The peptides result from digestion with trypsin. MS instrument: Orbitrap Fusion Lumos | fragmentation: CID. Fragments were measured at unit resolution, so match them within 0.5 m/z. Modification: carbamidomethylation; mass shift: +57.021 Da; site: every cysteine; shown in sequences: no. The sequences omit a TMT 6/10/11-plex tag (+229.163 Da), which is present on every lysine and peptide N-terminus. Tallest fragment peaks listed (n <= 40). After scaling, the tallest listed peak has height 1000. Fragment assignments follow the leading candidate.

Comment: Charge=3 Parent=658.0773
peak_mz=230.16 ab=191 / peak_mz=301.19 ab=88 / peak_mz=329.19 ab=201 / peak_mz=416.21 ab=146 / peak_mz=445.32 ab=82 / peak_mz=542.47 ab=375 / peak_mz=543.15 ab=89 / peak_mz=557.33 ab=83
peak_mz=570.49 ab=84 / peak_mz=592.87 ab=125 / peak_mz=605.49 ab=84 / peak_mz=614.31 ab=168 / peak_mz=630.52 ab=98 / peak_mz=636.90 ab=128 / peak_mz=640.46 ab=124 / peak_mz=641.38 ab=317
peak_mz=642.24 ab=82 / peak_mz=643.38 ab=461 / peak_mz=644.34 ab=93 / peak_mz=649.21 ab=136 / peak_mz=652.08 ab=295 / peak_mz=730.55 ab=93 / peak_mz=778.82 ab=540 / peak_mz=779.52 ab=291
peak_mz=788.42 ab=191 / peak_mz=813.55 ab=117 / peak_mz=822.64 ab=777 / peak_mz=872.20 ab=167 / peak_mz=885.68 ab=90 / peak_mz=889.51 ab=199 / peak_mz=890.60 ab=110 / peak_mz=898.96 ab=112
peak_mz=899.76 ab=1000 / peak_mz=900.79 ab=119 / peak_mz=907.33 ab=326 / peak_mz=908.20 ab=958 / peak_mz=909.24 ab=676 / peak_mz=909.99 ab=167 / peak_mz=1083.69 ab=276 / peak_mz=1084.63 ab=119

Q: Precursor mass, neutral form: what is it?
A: The neutral mass is 1971.210 Da, from (m/z − 1.00728) × 3.

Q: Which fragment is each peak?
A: 1083.69: y7, 542.47: y7++, 592.87: y8++, 730.55: y11++, 822.64: y13++, 329.19: b1, 416.21: b2, 641.38: b5, 788.42: b6, 889.51: b7, 445.32: b7++, 899.76: b13++, 813.55: y13-H2O++, 301.19: a1, 778.82: y12++ or b11++, 652.08: parent-H2O+++, 642.24: b5 isotope, 890.60: b7 isotope, 1084.63: y7 isotope

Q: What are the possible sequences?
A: {"VSPGAFTPLVKLER": 0.99}

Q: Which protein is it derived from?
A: Decorin (DCN, P07585), residues 120 to 133.